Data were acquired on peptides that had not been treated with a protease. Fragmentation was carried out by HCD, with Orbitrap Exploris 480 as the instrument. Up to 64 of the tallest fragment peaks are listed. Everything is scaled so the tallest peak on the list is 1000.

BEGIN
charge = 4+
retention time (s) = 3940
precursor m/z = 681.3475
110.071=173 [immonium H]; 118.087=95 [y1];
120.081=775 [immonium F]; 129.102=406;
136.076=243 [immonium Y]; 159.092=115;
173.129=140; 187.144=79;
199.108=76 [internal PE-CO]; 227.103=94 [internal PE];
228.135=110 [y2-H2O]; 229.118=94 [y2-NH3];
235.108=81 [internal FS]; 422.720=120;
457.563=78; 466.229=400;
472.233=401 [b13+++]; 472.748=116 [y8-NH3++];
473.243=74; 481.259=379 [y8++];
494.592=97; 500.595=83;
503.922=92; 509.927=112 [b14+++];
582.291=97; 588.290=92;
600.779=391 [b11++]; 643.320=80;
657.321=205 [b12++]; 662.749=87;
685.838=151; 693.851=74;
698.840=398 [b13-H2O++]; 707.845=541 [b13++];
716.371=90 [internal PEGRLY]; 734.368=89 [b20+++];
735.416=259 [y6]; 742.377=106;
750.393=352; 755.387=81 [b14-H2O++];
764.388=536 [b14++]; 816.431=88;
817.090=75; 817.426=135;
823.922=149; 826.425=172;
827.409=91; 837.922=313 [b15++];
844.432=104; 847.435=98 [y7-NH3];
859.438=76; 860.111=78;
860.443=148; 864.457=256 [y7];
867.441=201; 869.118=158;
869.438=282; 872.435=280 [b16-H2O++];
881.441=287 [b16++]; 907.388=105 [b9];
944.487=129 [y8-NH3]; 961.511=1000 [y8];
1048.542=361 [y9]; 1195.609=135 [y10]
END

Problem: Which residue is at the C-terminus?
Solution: Valine (V)

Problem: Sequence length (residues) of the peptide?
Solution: Its length is 24 residues.

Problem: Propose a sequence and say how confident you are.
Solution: (+42.01)-SRGSSAGFDRHITIFSPEGRLYQV
Probability: 99%

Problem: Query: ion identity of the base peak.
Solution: The peak at m/z 961.511 comes from y8, that is, the last 8 residues (PEGRLYQV), charge 1+.

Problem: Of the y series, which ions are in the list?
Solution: y1, y6, y7, y8, y9 and y10.

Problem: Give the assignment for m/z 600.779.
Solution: m/z: 600.779 | Ion: b11++ | Description: the first 11 residues (SRGSSAGFDRH), charge 2+